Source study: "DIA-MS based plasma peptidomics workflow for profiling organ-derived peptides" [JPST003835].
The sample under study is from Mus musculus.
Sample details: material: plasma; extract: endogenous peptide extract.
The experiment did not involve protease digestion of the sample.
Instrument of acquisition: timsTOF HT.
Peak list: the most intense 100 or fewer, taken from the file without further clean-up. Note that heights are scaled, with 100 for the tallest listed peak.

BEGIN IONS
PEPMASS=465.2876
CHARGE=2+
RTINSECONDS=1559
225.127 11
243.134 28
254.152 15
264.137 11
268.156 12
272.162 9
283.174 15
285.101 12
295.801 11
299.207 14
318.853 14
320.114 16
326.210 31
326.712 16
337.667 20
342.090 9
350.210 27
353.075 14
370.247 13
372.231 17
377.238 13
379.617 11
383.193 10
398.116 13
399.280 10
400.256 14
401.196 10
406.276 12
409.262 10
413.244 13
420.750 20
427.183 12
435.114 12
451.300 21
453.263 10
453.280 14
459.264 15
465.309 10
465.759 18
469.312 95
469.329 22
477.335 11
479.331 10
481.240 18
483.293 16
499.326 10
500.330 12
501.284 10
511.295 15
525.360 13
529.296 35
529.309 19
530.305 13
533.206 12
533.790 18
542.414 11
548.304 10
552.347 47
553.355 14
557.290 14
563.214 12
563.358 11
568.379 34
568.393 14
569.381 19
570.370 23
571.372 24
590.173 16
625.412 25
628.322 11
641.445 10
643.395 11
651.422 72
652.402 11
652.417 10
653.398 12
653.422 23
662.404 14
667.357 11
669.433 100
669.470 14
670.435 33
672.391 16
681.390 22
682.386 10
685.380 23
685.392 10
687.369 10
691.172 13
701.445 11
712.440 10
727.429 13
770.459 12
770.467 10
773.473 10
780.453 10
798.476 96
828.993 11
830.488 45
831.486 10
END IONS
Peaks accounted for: 773.473 (y7), 830.488 (y8 +G), 469.312 (b5), 568.379 (b6 +V), 669.433 (b7 +T), 798.476 (b8 +E), 243.134 (y2-H2O), 451.300 (b5-H2O), 651.422 (b7-H2O), 652.402 (b7-NH3), 326.210 (b7-H2O 2+), 780.453 (b8-H2O), 254.152 (int AVT-H2O), 272.162 (int AVT), 299.207 (int GLK), 370.247 (int GLKA), 400.256 (int KAVT), 326.712 (b7-H2O 2+ 13C), 569.381 (b6 13C), 670.435 (b7 13C), 831.486 (y8 13C)
Peptide: VGLKAVTEI (0.99)
Modifications: none | Monoisotopic mass: 928.5593 Da | Precursor error: +1.4 ppm | Matched intensity: 38% | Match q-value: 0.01 | Protein match: Carbonic anhydrase-related protein (Ca8, P28651) | Position in protein: 178-186 | Species: Mus musculus | Measured neutral mass: 928.561 Da